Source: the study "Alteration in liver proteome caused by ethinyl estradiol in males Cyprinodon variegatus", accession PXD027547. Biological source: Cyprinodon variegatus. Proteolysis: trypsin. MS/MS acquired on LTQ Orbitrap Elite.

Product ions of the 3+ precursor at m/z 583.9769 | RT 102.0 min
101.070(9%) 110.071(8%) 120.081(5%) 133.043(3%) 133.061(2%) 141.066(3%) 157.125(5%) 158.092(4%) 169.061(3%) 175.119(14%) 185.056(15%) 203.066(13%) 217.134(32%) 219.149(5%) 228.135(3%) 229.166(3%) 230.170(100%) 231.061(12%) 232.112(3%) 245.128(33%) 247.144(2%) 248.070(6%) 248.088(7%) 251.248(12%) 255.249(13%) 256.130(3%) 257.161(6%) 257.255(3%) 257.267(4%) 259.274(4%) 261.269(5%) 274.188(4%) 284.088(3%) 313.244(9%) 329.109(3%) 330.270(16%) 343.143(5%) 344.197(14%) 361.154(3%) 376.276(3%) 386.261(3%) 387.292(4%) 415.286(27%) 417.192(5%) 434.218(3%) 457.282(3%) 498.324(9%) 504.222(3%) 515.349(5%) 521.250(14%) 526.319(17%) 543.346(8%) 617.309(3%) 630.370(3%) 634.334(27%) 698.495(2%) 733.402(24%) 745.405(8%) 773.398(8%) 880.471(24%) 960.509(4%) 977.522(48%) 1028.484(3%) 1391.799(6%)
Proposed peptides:
#1 DDQGK[+229.1629]PFVLSC[+57.0215]VR	near certain, 99%
Modifications: a TMT 6/10/11-plex tag on K5 and carbamidomethylation on C11; Molecular formula: C73[13C]4H125N20[15N]O23S; Calculated mass: 1748.9082 Da; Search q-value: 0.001; Protein: Aspartate aminotransferase (A0A3Q2FD41); Location: 67-79
Peak identities:
mz,ion
230.170,intact tag
977.522,y8
634.334,y5
733.402,y6
880.471,y7
344.197,internal PFV
521.250,y4
175.119,y1
203.066,a2
231.061,b2
101.070,imm. Q
543.346,internal QGK[+229.1629]
745.405,a5
773.398,b5
257.161,y2-NH3
1391.799,y10
417.192,y3-NH3
120.081,imm. F
343.143,internal LSC[+57.0215]-H2O
274.188,y2
158.092,y1-NH3
457.282,internal PFVL
504.222,y4-NH3
133.043,imm. C(cam)
361.154,internal LSC[+57.0215]
434.218,y3
617.309,y5-NH3